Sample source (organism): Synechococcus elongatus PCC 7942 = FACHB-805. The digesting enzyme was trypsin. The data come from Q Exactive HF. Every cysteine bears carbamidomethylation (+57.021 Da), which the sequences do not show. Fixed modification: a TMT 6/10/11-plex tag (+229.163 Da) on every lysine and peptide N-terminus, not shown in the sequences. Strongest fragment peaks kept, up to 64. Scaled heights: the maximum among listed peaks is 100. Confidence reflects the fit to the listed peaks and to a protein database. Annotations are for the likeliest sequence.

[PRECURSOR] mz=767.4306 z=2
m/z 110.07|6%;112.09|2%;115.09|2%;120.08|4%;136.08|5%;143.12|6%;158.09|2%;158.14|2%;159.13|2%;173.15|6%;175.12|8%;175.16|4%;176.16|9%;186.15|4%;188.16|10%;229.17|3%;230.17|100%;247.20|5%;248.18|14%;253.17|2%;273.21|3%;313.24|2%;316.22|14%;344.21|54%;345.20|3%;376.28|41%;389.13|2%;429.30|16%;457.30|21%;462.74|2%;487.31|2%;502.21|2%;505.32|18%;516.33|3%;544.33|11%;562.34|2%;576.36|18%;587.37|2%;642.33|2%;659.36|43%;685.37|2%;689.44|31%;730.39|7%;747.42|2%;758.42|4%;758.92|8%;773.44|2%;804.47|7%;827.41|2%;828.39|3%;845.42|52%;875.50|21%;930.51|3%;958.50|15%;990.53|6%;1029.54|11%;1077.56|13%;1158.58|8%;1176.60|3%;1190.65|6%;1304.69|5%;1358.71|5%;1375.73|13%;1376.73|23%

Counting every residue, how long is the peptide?
The peptide has 10 residues.

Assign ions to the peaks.
y1 at 376.28 | y2 at 505.32 | y3 at 576.36 | y4 at 689.44 | y5 at 804.47 | y6 at 875.50 | y7 at 990.53 | y8 at 1077.56 | y9 at 1190.65 | b1 at 344.21 | b2 at 457.30 | b3 at 544.33 | b4 at 659.36 | b5 at 730.39 | b6 at 845.42 | b7 at 958.50 | b8 at 1029.54 | b9 at 1158.58 | y2-H2O at 487.31 | b4-NH3 at 642.33 | b6-H2O at 827.41 | b6-NH3 at 828.39 | a1 at 316.22 | a2 at 429.30 | a3 at 516.33 | a7 at 930.51 | precursor-H2O²⁺ at 758.42 | precursor-NH3²⁺ at 758.92 | internal SDAD at 389.13 | tag ion at 230.17

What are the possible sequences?
#1 NLSDADLAEK - 99%

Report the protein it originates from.
Large ribosomal subunit protein uL29 (rpmC, Q31L15), residues 11 to 20.